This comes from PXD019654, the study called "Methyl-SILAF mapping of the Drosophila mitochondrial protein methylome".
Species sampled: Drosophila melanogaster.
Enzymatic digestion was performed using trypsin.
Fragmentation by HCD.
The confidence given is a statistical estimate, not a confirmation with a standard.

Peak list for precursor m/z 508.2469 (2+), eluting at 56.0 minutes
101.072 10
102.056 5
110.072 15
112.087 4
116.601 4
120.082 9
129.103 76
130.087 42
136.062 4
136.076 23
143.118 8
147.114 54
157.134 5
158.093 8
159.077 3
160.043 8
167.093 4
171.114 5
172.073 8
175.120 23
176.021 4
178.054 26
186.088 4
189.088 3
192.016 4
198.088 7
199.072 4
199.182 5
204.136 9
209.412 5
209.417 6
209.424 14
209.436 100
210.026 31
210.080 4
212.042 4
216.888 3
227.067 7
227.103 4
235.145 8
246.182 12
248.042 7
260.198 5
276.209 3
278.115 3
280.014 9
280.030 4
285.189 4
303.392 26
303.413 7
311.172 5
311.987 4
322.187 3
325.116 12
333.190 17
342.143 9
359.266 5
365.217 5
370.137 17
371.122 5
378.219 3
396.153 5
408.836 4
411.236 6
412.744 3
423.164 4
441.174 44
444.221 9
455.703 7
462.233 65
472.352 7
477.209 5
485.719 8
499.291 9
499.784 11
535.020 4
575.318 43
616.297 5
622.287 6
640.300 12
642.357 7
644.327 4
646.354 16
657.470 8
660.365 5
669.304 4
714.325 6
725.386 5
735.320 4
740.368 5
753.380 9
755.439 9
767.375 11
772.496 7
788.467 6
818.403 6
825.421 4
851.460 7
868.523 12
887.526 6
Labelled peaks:
- 462.23: y4+
- 441.17: b5+
- 575.32: y5+
- 175.12: y1+
- 333.19: y3+
- 370.14: b4+
- 646.35: y6+
- 101.07: imm(Q)
- 444.22: y4-H2O+
- 342.14: a4+
- 158.09: y1-NH3+
- 102.06: imm(E)
- 423.16: b5-H2O+
- 199.07: b2+
- 112.09: imm(R-NH3)
Assignment: [Gln->pyro-Glu]-QSGNAIESAR
Conf.: 0.99
PTMs: cyclisation to pyroglutamate on the N-terminus
Chemical formula: C40H66N14O17
Error: +6.1 ppm
Intensity explained: 24%
Cleavages seen: 6 of 9
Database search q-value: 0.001
Protein match: BcDNA.GH02220 (OXA1L, Q9Y171)
Location: 200-209
Neutral mass: 1014.479 Da
Order taken from the database: Q1-S2, G3-N4, S8-A9